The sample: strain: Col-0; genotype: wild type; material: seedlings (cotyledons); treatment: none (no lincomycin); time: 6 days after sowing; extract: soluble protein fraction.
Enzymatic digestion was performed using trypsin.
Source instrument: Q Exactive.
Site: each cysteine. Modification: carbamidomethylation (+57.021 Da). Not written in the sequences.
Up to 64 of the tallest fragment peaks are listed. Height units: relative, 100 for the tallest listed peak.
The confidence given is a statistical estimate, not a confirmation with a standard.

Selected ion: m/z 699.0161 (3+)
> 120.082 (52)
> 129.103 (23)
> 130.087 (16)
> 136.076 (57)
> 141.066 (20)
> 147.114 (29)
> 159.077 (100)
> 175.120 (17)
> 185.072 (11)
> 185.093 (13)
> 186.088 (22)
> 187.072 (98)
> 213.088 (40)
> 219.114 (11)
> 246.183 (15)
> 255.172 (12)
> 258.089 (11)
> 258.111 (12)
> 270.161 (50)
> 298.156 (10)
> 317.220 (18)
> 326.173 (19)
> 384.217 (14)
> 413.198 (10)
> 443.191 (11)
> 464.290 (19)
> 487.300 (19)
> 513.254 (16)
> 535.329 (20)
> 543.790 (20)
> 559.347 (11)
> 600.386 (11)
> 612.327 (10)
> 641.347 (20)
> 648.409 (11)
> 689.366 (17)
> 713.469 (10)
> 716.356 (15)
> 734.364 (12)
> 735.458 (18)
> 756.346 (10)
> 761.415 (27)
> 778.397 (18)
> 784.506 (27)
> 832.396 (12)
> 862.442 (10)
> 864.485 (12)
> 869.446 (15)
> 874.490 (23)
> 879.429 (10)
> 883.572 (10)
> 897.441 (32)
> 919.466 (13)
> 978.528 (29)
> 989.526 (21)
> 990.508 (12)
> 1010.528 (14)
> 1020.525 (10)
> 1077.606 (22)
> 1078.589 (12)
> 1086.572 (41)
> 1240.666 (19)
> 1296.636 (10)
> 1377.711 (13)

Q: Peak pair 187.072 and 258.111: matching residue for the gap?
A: With a residue mass of 71.037, alanine (A) matches the gap of 71.039.

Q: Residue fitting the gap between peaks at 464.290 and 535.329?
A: The spacing of 71.039 matches alanine (A), whose residue mass is 71.037.

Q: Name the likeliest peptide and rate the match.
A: DAANAFQHYVNESLAFAVK (0.99)

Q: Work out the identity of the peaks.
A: y1 +K = 147.11, y2 +V = 246.18, y3 +A = 317.22, y4 +F = 464.29, y5 +A = 535.33, y6 +L = 648.41, y8 +ES = 864.49, y9 +N = 978.53, y10 +V = 1077.61, y11 +Y = 1240.67, y12 +H = 1377.71, y12^2 = 689.37, y15^2 +AFQ = 862.44, y16^2 +N = 919.47, y18^2 +AA = 990.51, b2 +DA = 187.07, b3 +A = 258.11, b5 +NA = 443.19, y1-18 = 129.10, y1-17 = 130.09, y11-17^2 = 612.33, a2 = 159.08, AN internal = 186.09, AF internal = 219.11, FQH internal = 413.20, immonium F = 120.08, immonium Y = 136.08

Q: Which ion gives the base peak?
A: m/z 159.077 corresponds to a2, i.e. the first 2 residues (DA), charge 1+, minus CO.

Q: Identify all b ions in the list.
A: b2, b3 and b5.

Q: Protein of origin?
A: NPL4-like protein 2 (At2g47970, O82264), residues 137 to 155 (shared; other genes: 1).